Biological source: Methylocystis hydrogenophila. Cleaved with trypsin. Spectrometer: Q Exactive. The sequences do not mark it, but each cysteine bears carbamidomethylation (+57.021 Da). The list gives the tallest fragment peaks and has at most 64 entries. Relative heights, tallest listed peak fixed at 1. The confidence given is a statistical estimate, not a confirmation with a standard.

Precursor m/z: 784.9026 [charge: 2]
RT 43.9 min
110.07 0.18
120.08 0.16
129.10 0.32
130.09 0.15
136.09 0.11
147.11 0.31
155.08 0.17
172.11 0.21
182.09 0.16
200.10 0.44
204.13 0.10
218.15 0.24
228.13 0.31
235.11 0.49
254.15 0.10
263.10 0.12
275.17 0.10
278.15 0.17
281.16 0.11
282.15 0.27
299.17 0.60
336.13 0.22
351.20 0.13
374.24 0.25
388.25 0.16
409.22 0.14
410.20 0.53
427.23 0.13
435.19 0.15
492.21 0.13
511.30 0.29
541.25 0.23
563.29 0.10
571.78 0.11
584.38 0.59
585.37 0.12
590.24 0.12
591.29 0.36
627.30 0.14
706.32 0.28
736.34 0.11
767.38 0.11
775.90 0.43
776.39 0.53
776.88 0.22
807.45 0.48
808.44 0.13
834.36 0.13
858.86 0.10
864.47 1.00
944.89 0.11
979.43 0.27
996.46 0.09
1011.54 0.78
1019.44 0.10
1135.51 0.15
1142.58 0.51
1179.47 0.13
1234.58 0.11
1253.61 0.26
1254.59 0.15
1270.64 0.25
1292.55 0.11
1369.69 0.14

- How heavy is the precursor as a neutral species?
  (m/z − 1.00728) × 2 = 1567.791 Da.

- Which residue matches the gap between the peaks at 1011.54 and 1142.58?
  The gap is 131.04, which matches methionine (M), residue mass 131.04.

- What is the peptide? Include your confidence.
  QAVQMFGPAQHGVAK [0.99]

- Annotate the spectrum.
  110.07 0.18 H immonium
120.08 0.16 F immonium
129.10 0.32 y(1)-H2O
130.09 0.15 y(1)-NH3
136.09 0.11 unassigned
147.11 0.31 y(1)
155.08 0.17 int(GP)
172.11 0.21 a(2)
182.09 0.16 b(2)-H2O
200.10 0.44 b(2)
204.13 0.10 unassigned
218.15 0.24 y(2)
228.13 0.31 int(VQ)
235.11 0.49 unassigned
254.15 0.10 unassigned
263.10 0.12 unassigned
275.17 0.10 unassigned
278.15 0.17 unassigned
281.16 0.11 b(3)-H2O
282.15 0.27 b(3)-NH3
299.17 0.60 b(3)
336.13 0.22 unassigned
351.20 0.13 unassigned
374.24 0.25 y(4)
388.25 0.16 unassigned
409.22 0.14 b(4)-H2O
410.20 0.53 b(4)-NH3
427.23 0.13 b(4)
435.19 0.15 unassigned
492.21 0.13 unassigned
511.30 0.29 y(5)
541.25 0.23 b(5)-NH3
563.29 0.10 y(11)-NH3++
571.78 0.11 y(11)++
584.38 0.59 unassigned
585.37 0.12 unassigned
590.24 0.12 unassigned
591.29 0.36 unassigned
627.30 0.14 y(12)-NH3++
706.32 0.28 unassigned
736.34 0.11 unassigned
767.38 0.11 unassigned
775.90 0.43 prec-H2O++
776.39 0.53 prec-NH3++
776.88 0.22 unassigned
807.45 0.48 y(8)
808.44 0.13 unassigned
834.36 0.13 unassigned
858.86 0.10 unassigned
864.47 1.00 y(9)
944.89 0.11 unassigned
979.43 0.27 unassigned
996.46 0.09 unassigned
1011.54 0.78 y(10)
1019.44 0.10 unassigned
1135.51 0.15 unassigned
1142.58 0.51 y(11)
1179.47 0.13 unassigned
1234.58 0.11 b(12)-H2O
1253.61 0.26 y(12)-NH3
1254.59 0.15 unassigned
1270.64 0.25 y(12)
1292.55 0.11 unassigned
1369.69 0.14 y(13)

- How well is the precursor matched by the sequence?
  By calculation the m/z is 784.9037, which means an error of -1.5 ppm.

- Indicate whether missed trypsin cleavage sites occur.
  No missed sites.